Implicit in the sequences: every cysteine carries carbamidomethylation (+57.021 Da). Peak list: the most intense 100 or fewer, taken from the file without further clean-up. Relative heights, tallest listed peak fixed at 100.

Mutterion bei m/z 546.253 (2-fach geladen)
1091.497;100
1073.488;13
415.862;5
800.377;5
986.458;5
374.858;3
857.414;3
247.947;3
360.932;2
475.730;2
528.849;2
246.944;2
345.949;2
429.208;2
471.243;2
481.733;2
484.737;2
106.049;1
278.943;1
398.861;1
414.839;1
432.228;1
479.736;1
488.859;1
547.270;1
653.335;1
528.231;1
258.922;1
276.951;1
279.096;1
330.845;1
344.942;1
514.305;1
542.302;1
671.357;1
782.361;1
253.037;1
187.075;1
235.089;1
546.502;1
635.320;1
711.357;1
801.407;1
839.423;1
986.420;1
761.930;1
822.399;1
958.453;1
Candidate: ERKQEEGES, 90%
Modified residues: none | Molecular formula: C42H70N14O20 | Calculated mass: 1090.4891 Da | Bond coverage: 6 of 8 | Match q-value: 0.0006 | Neutral mass: 1090.491 Da
Annotation: y1 (106.05) | y2 (235.09) | y8++ (481.73) | b4 (542.30) | b5 (671.36) | b6 (800.38) | b7 (857.41) | b7++ (429.21) | b8 (986.46) | b5-H2O (653.34) | a8 (958.45) | p (1091.50)

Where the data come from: Species in the dataset: Homo sapiens and Trypanosoma cruzi cruzi. The peptides come from proteins digested with trypsin. MS instrument: TripleTOF 6600.